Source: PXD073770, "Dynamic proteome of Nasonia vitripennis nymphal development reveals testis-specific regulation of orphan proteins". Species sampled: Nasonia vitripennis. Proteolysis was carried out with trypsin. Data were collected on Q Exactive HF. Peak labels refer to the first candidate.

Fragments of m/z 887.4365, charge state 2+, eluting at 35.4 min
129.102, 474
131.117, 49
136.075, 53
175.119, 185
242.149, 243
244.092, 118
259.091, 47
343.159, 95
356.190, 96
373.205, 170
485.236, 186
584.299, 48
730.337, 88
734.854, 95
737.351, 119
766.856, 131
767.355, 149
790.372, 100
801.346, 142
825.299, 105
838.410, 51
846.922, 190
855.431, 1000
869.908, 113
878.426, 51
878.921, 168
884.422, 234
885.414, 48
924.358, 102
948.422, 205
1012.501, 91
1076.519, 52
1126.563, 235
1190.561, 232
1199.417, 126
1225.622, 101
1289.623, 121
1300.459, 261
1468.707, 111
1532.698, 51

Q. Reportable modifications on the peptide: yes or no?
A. Yes, the peptide carries oxidation on M13.

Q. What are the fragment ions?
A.
- 175.12: y1
- 801.35: y6
- 948.42: y7
- 1076.52: y8
- 1190.56: y9
- 1289.62: y10
- 1532.70: y12
- 766.86: y12^2
- 242.15: b2
- 356.19: b3
- 485.24: b4
- 584.30: b5
- 737.35: y6-CH4SO
- 884.42: y7-CH4SO
- 1126.56: y9-CH4SO
- 1225.62: y10-CH4SO
- 1468.71: y12-CH4SO
- 734.85: y12-CH4SO^2
- 855.43: p-CH4SO^2
- 878.43: p-H2O^2
- 878.92: p-NH3^2
- 343.16: internal NEV
- 136.08: immonium Y
- 767.36: y12^2 isotope

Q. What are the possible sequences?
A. IQNEVNKFNTYTM[+15.9949]R (confident)

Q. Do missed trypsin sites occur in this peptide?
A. Total missed: 1 (after K7).

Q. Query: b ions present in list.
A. b2, b3, b4 and b5.

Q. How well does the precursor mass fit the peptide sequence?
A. The theoretical m/z is 887.4331, which gives an error of +3.9 ppm.